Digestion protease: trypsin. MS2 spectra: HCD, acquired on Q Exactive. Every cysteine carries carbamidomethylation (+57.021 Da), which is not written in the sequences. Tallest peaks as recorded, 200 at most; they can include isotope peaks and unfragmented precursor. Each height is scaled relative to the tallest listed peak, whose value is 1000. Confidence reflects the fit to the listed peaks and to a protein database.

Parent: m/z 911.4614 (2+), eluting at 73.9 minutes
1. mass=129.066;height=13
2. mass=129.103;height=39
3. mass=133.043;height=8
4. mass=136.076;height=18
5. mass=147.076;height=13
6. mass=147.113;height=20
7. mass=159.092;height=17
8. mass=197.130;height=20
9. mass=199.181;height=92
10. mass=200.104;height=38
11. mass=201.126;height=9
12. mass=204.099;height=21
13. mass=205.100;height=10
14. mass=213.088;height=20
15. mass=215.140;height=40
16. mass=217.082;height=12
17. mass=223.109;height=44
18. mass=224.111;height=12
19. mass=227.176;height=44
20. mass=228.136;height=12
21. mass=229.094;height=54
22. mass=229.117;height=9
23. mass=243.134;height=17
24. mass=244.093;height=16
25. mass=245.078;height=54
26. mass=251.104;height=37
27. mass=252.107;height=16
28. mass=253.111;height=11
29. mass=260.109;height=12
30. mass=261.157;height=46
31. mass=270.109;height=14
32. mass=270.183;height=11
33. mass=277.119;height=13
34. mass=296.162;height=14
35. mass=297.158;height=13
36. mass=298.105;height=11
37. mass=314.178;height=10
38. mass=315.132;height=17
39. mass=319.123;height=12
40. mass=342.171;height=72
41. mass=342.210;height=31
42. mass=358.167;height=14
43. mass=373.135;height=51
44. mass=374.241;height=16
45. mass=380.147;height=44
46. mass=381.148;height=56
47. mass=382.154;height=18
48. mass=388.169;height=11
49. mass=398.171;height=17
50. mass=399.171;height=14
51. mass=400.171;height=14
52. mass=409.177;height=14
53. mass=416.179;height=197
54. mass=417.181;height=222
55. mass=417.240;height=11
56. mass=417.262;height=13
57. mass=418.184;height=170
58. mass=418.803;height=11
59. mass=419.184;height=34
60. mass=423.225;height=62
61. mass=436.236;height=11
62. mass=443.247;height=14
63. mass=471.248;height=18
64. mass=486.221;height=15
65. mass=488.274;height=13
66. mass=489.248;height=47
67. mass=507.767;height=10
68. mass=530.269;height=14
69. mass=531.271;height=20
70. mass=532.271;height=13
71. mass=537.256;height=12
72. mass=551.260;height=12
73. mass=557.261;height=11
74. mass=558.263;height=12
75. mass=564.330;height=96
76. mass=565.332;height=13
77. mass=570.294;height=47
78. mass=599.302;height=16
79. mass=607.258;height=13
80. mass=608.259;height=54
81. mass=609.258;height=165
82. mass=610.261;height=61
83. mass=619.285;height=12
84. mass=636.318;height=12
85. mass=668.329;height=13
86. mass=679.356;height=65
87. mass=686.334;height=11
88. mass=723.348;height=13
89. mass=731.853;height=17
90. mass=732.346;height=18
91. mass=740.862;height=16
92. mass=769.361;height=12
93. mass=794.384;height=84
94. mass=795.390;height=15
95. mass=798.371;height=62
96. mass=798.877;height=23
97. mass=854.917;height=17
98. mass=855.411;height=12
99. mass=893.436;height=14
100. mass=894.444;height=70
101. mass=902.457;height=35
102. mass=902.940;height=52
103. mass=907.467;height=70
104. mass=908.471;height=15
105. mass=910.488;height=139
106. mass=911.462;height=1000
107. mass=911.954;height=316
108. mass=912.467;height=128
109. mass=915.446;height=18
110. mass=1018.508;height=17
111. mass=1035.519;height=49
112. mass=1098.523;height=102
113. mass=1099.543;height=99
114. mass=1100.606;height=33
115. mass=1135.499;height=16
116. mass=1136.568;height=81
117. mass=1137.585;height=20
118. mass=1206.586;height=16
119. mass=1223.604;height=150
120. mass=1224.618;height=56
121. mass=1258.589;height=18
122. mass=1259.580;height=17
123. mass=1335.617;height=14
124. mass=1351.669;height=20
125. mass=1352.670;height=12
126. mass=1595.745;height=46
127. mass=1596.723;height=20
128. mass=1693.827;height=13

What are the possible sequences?
#1 LLDEQSTQIDDFRNK - 0.99

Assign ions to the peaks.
[(911.462, "p(2+)"), (1223.604, "y10"), (564.330, "y4"), (199.181, "a2"), (794.384, "y6"), (1136.568, "y9"), (907.467, "y7"), (679.356, "y5"), (798.371, "y13(2+)"), (1224.618, "y10 iso1"), (902.940, "p-NH3(2+)"), (373.135, "int DEQ"), (1035.519, "y8"), (1595.745, "y13"), (261.157, "y2"), (227.176, "b2"), (129.103, "y1-H2O"), (902.457, "p-H2O(2+)"), (342.210, "b3"), (798.877, "y13(2+) iso1"), (1351.669, "y11"), (147.113, "y1"), (1258.589, "b11"), (471.248, "b4"), (915.446, "b8"), (732.346, "y12-NH3(2+)"), (1018.508, "y8-NH3"), (854.917, "y14(2+)"), (731.853, "y12-H2O(2+)"), (1206.586, "y10-NH3"), (599.302, "b5"), (740.862, "y12(2+)"), (795.390, "y6 iso1"), (908.471, "y7 iso1"), (486.221, "int LDEQ"), (668.329, "b6-H2O"), (417.262, "y3"), (565.332, "y4 iso1"), (855.411, "y14(2+) iso1"), (1352.670, "y11 iso1"), (686.334, "b6")]

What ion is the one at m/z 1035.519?
m/z 1035.519 is labelled y8, which refers to the last 8 residues (QIDDFRNK), charge 1+.

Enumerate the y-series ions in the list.
y1, y2, y3, y4, y5, y6, y7, y8, y9, y10, y11, y12, y13 and y14.

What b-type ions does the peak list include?
b2, b3, b4, b5, b6, b8 and b11.

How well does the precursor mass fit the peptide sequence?
Compared with the calculated m/z (911.4525), the error amounts to +9.8 ppm.